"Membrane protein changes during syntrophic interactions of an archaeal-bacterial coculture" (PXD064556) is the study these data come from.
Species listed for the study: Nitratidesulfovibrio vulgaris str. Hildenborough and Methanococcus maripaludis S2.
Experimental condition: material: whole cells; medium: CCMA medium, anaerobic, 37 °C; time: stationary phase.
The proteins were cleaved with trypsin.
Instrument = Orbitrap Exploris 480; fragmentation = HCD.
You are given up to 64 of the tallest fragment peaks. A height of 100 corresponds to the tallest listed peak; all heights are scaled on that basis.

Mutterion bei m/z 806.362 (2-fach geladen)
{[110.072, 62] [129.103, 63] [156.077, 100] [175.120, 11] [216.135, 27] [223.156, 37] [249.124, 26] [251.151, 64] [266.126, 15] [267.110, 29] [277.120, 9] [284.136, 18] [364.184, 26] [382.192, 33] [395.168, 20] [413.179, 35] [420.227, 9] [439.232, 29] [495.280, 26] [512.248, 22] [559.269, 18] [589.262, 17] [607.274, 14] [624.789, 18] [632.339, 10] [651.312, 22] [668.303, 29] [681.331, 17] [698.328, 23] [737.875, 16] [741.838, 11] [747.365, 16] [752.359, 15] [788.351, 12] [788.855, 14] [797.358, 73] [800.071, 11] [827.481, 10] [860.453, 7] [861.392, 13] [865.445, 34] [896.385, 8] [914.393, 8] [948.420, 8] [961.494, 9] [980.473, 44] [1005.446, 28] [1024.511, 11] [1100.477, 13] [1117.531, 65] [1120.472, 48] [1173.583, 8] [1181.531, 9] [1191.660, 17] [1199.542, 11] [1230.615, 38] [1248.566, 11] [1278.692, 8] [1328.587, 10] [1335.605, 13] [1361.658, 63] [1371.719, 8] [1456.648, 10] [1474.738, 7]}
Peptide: EFSKDGSYWVEQH (99%)
Modifications: none; Theoretical neutral mass: 1610.7001 Da; Share of listed intensity explained: 49%; Bond coverage: 12 of 12; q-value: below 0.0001; Taxon: Methanococcus maripaludis; Precursor neutral mass: 1610.709 Da
Interpreted peaks: 110.07 [imm H] | 156.08 [y1] | 216.14 [int(SK)] | 249.12 [a2] | 266.13 [y2-H2O] | 267.11 [y2-NH3] | 277.12 [b2] | 284.14 [y2] | 395.17 [y3-H2O] | 413.18 [y3] | 512.25 [y4] | 589.26 [b5-H2O] | 607.27 [b5] | 624.79 [y10++] | 668.30 [y11++] | 698.33 [y5] | 741.84 [y12++] | 797.36 [precursor-H2O++] | 861.39 [y6] | 896.39 [b8-H2O] | 914.39 [b8] | 948.42 [y7] | 1005.45 [y8] | 1100.48 [b9] | 1120.47 [y9] | 1181.53 [b10-H2O] | 1199.54 [b10] | 1248.57 [y10] | 1328.59 [b11] | 1335.61 [y11] | 1456.65 [b12]
Probably co-isolated: HLMLHDLTPDTYR (2+, m/z 806.41): 175.12 [y1] | 251.15 [b2] | 382.19 [b3] | 439.23 [y3] | 495.28 [b4] | 632.34 [b5] | 651.31 [y5] | 747.37 [b6] | 752.36 [y6] | 860.45 [b7] | 865.45 [y7] | 961.49 [b8] | 980.47 [y8] | 1117.53 [y9] | 1173.58 [b10] | 1230.62 [y10] | 1361.66 [y11] | 1474.74 [y12]